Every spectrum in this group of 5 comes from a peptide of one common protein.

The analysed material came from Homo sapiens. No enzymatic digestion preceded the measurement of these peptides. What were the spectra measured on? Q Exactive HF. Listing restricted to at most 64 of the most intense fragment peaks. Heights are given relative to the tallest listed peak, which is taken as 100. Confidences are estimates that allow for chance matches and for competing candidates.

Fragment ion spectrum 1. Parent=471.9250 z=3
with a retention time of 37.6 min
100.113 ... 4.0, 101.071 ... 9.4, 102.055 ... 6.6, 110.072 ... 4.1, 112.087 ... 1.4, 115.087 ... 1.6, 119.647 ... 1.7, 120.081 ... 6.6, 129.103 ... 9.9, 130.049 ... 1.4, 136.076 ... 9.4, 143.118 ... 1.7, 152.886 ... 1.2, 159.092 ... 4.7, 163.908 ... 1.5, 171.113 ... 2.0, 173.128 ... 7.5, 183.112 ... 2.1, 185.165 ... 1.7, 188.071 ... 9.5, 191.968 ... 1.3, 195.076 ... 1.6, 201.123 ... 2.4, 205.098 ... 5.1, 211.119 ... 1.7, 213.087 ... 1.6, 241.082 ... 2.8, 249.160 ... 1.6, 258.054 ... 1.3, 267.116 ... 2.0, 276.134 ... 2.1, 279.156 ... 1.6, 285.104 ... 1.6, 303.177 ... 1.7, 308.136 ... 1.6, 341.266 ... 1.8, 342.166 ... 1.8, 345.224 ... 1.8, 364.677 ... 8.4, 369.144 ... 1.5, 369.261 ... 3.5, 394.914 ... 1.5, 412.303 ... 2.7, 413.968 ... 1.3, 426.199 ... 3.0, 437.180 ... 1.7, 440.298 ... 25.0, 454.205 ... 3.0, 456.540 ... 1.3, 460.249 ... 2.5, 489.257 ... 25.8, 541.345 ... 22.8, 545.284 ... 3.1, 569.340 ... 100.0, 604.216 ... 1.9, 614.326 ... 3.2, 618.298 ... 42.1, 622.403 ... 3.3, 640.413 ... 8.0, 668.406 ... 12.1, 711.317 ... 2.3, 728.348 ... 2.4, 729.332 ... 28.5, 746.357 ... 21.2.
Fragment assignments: 205.098 y1+ +W | 276.134 y2+ +A | 489.257 y4+ +GR | 618.298 y5+ +E | 746.357 y6+ +Q | 369.261 b3+ +RVL | 440.298 b4+ +A | 569.340 b5+ +E | 668.406 b6+ +V | 728.348 y6-H2O+ | 729.332 y6-NH3+ | 364.677 y6-H2O++ | 120.081 b2-NH3++ | 341.266 a3+ | 412.303 a4+ | 541.345 a5+ | 640.413 a6+ | 101.071 Imm-Q | 102.055 Imm-E | 112.087 Imm-R-NH3 | 159.092 Imm-W
Best candidate: RVLAEVQEGRAW
Conf.: 99%

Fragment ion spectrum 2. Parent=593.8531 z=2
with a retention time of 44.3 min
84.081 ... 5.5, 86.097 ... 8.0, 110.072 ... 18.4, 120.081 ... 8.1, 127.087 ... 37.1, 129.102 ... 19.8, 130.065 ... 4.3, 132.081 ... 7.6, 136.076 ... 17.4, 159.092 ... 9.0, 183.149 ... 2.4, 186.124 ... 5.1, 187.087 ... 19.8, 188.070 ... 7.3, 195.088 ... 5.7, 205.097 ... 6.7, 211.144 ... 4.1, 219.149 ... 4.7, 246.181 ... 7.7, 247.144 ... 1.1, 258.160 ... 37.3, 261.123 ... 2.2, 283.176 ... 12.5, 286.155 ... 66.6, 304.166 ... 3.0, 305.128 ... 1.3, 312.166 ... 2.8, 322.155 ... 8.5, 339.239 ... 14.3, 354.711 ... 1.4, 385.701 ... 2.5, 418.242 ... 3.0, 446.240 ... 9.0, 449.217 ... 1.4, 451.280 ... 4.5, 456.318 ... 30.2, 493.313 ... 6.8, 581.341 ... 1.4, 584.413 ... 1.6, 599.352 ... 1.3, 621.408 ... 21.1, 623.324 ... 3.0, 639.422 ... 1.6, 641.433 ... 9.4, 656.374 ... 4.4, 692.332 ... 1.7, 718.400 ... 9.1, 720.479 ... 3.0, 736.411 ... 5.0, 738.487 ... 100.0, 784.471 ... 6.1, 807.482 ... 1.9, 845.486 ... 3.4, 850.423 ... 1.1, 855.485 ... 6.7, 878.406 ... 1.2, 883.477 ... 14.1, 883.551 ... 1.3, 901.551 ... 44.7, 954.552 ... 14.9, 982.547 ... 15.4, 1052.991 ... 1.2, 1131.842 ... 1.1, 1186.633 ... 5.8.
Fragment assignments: 246.181 y2+ +KV | 456.318 y4+ +PL | 584.413 y5+ +K | 641.433 y6+ +G | 738.487 y7+ +P | 901.551 y8+ +Y | 451.280 y8++ | 286.155 b2+ +VW | 449.217 b3+ +Y | 258.160 a2+ | 183.149 int. PL-CO | 186.124 int. GK | 211.144 int. PL | 261.123 int. YP | 283.176 int. PGK | 339.239 int. KPL | 446.240 int. YPGK | 493.313 int. PGKPL | 621.408 int. PGKPLK | 84.081 Imm-K-NH3 | 86.097 Imm-L/I | 136.076 Imm-Y | 159.092 Imm-W
Best candidate: VWYPGKPLKV
Conf.: 99%
Probable second peptide in the scan: HGKDGKIFVW (2+), giving 195.088 b2+ | 205.097 y1+ | 304.166 y2+ | 623.324 b6+ | 736.411 b7+ | 883.477 b8+ | 982.547 b9+

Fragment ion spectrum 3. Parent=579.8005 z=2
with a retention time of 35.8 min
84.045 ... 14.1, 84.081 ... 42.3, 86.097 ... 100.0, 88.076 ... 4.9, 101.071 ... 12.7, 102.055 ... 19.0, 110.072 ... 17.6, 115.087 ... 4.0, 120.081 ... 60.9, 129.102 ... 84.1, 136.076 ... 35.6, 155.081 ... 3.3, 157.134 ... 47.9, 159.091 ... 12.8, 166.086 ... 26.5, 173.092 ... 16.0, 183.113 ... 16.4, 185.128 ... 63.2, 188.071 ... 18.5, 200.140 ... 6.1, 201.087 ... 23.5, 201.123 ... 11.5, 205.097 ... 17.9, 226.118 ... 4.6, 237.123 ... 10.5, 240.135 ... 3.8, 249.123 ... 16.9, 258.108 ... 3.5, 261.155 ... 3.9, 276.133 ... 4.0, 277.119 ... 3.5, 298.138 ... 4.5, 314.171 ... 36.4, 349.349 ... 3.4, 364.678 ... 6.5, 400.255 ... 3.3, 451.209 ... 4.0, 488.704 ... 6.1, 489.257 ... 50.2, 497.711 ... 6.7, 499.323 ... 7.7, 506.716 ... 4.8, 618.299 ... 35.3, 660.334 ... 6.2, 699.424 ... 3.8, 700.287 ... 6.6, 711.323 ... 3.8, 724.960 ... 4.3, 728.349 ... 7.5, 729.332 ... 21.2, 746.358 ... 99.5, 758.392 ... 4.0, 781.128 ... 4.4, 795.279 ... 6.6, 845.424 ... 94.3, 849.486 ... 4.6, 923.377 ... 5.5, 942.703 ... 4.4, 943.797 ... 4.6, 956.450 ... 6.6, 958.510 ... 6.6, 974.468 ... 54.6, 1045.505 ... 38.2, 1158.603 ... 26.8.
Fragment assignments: 205.097 y1+ +W | 276.133 y2+ +A | 489.257 y4+ +GR | 618.299 y5+ +E | 746.358 y6+ +Q | 845.424 y7+ +V | 974.468 y8+ +E | 1045.505 y9+ +A | 185.128 b2+ +LA | 314.171 b3+ +E | 728.349 y6-H2O+ | 729.332 y6-NH3+ | 364.678 y6-H2O++ | 956.450 y8-H2O+ | 157.134 a2+ | 173.092 int. AE-CO | 201.087 int. AE | 258.108 int. QE | 84.045 Imm-E-H2O | 86.097 Imm-L/I | 101.071 Imm-Q | 102.055 Imm-E | 159.091 Imm-W
Best candidate: LAEVQEGRAW
Conf.: 99%

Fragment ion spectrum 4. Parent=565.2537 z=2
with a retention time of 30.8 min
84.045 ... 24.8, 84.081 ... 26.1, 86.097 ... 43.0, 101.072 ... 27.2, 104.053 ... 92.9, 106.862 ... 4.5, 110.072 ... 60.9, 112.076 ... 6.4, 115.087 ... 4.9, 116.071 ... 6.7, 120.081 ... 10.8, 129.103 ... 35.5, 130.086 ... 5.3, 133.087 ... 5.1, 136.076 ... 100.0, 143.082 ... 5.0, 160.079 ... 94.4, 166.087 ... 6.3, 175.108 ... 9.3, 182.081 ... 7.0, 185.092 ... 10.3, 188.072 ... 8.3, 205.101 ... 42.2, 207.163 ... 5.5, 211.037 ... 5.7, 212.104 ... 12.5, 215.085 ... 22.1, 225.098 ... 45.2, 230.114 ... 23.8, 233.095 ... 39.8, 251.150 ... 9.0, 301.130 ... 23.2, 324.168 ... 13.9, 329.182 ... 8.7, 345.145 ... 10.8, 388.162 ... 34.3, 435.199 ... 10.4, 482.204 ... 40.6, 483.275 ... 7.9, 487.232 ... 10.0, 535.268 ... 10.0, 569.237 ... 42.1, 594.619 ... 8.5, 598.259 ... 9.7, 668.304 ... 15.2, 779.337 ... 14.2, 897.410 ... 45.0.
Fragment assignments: 182.081 y1+ +Y | 345.145 y2+ +Y | 482.204 y3+ +H | 569.237 y4+ +S | 668.304 y5+ +V | 897.410 y7+ +TQ | 233.095 b2+ +MT | 779.337 y6-NH3+ | 215.085 b2-H2O+ | 205.101 a2+ | 212.104 int. TQ-H2O | 225.098 int. SH | 230.114 int. TQ | 301.130 int. HY | 324.168 int. VSH | 329.182 int. TQV | 388.162 int. SHY | 487.232 int. VSHY | 84.045 Imm-Q-NH3 | 101.072 Imm-Q | 104.053 Imm-M | 110.072 Imm-H | 136.076 Imm-Y
Best candidate: MTTQVSHYY
Conf.: 99%

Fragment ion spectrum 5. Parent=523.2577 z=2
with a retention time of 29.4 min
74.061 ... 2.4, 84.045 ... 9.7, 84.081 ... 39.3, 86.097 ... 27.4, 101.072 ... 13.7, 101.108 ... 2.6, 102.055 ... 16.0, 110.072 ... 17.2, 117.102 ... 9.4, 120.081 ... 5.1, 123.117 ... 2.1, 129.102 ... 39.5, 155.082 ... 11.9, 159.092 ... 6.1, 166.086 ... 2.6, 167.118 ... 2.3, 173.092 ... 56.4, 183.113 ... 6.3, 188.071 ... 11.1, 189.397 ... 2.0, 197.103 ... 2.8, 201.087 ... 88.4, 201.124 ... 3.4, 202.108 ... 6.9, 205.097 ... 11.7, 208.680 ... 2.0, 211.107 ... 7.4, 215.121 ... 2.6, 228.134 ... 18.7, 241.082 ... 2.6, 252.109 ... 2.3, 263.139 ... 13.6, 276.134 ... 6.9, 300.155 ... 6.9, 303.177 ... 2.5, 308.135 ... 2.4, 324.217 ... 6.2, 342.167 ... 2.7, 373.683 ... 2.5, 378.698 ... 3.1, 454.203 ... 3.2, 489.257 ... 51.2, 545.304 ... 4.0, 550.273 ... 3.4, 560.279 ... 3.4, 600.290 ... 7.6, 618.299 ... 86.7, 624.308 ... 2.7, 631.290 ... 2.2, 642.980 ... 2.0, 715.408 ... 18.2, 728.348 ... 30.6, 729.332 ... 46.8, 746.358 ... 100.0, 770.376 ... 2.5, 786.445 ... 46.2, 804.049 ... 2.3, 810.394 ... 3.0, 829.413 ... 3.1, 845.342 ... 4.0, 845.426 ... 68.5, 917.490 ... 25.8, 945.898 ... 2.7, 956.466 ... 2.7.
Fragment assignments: 205.097 y1+ +W | 276.134 y2+ +A | 489.257 y4+ +GR | 618.299 y5+ +E | 746.358 y6+ +Q | 373.683 y6++ | 845.426 y7+ +V | 201.087 b2+ +AE | 300.155 b3+ +V | 770.376 b7+ | 600.290 y5-H2O+ | 728.348 y6-H2O+ | 729.332 y6-NH3+ | 956.466 y8-H2O+ | 173.092 a2+ | 228.134 int. VQ | 84.045 Imm-E-H2O | 101.072 Imm-Q | 102.055 Imm-E | 159.092 Imm-W
Best candidate: AEVQEGRAW
Conf.: 99%

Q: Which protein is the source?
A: Retinoic acid receptor responder protein 1 (RARRES1, P49788).

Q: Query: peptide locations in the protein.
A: RVLAEVQEGRAW (81-92), LAEVQEGRAW (83-92), AEVQEGRAW (84-92), MTTQVSHYY (206-214), VWYPGKPLKV (255-264).

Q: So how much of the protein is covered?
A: They account for 31 of the protein's 294 residues (11%).